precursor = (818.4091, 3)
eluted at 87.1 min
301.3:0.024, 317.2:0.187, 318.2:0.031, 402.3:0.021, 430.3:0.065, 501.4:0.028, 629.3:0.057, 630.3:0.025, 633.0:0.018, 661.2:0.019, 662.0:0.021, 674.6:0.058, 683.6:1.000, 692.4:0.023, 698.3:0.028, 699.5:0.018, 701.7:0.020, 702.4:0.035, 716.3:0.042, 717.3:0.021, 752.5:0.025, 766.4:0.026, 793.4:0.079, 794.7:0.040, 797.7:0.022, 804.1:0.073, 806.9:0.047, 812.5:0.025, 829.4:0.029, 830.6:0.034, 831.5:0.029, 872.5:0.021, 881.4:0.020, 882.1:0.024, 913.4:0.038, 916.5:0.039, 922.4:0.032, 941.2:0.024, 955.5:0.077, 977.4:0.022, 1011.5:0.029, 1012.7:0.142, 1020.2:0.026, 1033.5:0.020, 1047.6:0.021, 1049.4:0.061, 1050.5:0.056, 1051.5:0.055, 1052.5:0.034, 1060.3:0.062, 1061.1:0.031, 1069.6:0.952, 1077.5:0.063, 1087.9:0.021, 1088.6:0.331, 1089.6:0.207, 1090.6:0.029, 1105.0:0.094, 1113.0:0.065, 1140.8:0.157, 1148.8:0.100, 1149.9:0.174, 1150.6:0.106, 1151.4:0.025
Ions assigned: b1 301.3, y3 317.2, a2 402.3, b2 430.3, b3 501.4, b4 629.3, b4 13C 630.3, y12²⁺ 683.6, y6 692.4, b5 716.3, b5 13C 717.3, b13²⁺ 766.4, y7 793.4, b6 829.4, b7 916.5, y8 922.4, b17²⁺ 1011.5, y19²⁺ 1012.7, y9-H2O 1033.5, b9 1088.6, b9 13C 1089.6, b19²⁺ 1105.0
Candidates:
1. (+229.16)-AEAQSLSGDTGREETFLDAAR, probability 99%
Mods: a TMT 6/10/11-plex tag on the N-terminus; Theoretical neutral mass: 2452.2033 Da; Intensity explained: 47%; Bond coverage: 14 of 20; Protein match: tRNA-splicing endonuclease positive effector (PAPYR_10549, A0ABQ8U5S2); Organism: Paratrimastix pyriformis; Neutral mass: 2452.205 Da; Residues the ladder does not order: G8-D9, T10-E13, F16-L17, A20-R21

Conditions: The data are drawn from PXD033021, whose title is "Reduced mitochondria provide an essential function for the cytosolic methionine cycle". The biological material was derived from Paratrimastix pyriformis. Experimental condition: material: cells; tmt channels: differential centrifugation subcellular fractions (LOPIT). Protein cleavage by trypsin. Spectra were recorded on Orbitrap Fusion using CID fragmentation. Fragment m/z values are accurate only to about 0.5.